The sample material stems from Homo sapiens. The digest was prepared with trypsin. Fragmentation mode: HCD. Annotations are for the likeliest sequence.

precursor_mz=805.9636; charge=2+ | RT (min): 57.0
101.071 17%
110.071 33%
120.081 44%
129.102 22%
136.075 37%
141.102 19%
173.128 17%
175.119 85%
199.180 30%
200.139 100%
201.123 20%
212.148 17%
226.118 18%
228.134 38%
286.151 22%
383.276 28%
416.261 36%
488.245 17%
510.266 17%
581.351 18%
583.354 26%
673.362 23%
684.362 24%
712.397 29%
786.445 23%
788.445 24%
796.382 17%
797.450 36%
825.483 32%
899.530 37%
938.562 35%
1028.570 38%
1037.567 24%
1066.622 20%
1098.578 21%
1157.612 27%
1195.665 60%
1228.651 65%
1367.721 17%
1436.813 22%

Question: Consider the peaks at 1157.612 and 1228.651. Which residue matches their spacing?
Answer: The difference is 71.039, which corresponds to alanine (A), residue mass 71.037.

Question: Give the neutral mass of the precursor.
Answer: Multiplying (m/z − 1.00728) by 2 gives a neutral mass of 1609.913 Da.

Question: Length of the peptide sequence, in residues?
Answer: It contains 13 residues.

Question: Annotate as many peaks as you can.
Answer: y1 +R = 175.119; y3 +IQ = 416.261; y5 +QE = 673.362; y6 +I = 786.445; y7 +L = 899.530; y8 +E = 1028.570; y9 +E = 1157.612; y10 +A = 1228.651; b3 +LLR = 383.276; b5 +AE = 583.354; b6 +E = 712.397; b7 +L = 825.483; b8 +I = 938.562; b9 +Q = 1066.622; b10 +E = 1195.665; b12 +IQ = 1436.813; y2-NH3 = 286.151; y11-NH3 = 1367.721; y11-NH3^2 = 684.362; a2 = 199.180; prec-NH3^2 = 797.450; imm(Q) = 101.071

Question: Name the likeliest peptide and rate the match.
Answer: LLRAEELIQEIQR
ID confidence: high